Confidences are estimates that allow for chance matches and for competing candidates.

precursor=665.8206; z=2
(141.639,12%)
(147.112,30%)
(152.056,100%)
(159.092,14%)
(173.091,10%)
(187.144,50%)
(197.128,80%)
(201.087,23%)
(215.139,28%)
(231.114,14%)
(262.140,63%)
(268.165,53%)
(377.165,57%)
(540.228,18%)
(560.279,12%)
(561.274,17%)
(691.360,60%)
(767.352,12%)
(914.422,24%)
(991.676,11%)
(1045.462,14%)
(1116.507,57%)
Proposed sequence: LTAMFNIYN[Deamidated]DK 0.99
Formula: C60H91N13O19S | Intensity explained: 65% | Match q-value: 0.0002 | Protein: Transcription initiation factor TFIID subunit 5 (CELE_K09E9.3, A0A5E4LZ74) | Protein's organism: Caenorhabditis elegans | Measured neutral mass: 1329.627 Da
Annotation: y1 (147.112); internal-TA (173.091); a2 (187.144); b2-H2O (197.128); b2 (215.139); y2 (262.140); b3-H2O (268.165); y3 (377.165); y4 (540.228); y6 (767.352); y7 (914.422); y8 (1045.462); y9 (1116.507)

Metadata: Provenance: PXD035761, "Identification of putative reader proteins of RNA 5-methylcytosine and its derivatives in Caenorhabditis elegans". The sample material stems from Caenorhabditis elegans. Recorded for this sample: material: whole worm lysate, RNA bait pulldown; time: gravid adult; medium: NGM plates with E. coli HB101. Enzyme used for proteolysis: trypsin. Instrument for these spectra: Q Exactive. Multiply charged fragments may be listed at their singly charged m/z, since the data were charge-deconvoluted.